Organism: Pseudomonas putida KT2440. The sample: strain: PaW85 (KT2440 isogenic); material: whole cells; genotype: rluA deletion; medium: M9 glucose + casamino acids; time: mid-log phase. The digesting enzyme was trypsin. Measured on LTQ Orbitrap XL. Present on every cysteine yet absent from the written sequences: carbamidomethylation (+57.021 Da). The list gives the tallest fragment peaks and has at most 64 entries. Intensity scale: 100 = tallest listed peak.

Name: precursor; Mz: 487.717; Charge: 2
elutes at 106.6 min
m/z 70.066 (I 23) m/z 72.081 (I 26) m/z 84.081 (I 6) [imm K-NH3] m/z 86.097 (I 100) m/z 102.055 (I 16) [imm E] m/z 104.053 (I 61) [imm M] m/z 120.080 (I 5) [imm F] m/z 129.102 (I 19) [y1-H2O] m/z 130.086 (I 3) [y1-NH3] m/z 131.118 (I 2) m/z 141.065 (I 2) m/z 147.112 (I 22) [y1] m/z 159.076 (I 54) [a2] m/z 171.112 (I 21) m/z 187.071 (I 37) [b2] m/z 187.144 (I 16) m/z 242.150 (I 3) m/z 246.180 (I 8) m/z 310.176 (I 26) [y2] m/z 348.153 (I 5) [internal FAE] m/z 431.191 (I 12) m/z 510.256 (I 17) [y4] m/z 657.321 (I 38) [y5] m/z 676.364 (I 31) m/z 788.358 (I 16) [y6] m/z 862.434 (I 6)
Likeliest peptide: DAMFAEYK, probability 99%
Modified residues: none | Monoisotopic mass: 973.4215 Da | Share of listed intensity explained: 56% | Bonds covered: 5 of 7 | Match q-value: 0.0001 | Precursor neutral mass: 973.419 Da